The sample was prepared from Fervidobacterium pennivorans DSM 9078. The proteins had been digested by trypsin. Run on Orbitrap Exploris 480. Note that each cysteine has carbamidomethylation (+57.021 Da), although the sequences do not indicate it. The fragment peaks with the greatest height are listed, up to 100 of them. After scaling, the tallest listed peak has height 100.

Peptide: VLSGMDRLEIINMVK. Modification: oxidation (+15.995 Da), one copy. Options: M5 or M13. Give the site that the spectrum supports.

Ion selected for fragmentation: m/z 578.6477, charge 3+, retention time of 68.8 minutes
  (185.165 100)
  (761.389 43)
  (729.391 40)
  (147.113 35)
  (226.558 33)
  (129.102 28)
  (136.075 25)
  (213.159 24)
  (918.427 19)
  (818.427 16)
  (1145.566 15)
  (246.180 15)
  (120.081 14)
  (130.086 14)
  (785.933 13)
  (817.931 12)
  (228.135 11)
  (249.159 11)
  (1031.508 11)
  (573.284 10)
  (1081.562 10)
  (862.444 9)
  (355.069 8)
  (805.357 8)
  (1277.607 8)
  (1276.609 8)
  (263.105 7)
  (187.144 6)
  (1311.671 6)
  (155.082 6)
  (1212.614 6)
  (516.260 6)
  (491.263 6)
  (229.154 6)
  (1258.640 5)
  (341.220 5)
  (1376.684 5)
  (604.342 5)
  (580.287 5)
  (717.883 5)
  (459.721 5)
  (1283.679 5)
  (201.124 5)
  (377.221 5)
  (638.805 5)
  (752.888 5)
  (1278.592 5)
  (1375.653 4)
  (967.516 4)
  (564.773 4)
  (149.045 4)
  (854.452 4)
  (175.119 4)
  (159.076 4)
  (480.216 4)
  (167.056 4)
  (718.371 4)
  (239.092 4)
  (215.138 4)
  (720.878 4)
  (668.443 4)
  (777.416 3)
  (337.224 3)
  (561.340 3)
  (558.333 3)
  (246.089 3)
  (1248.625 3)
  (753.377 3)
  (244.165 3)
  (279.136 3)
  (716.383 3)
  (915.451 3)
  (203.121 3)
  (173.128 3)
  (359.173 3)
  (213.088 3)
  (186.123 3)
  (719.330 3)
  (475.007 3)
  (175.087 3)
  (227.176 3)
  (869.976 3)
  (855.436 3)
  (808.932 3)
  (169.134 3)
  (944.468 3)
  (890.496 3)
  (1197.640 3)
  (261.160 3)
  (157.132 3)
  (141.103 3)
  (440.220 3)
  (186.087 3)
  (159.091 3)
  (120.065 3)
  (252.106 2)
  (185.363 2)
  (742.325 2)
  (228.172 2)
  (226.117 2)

Modification site M5, peptide VLSGM[+15.9949]DRLEIINMVK. The evidence from y3 at 377.221, y4 at 491.263 and y5 at 604.342 fits M5 and not M13.

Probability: 99%
Assigned peaks: 129.10 y1-H2O, 130.09 y1-NH3, 147.11 y1, 185.17 a2, 213.16 b2, 228.17 y2-H2O, 229.15 y2-NH3, 246.18 y2, 341.22 int(IIN), 359.17 int(INM), 377.22 y3, 491.26 y4, 558.33 y9^2, 604.34 y5, 729.39 y13-CH4SO^2, 761.39 y13^2, 785.93 y14-CH4SO^2, 808.93 y14-H2O^2, 817.93 y14^2, 818.43 y14^2+i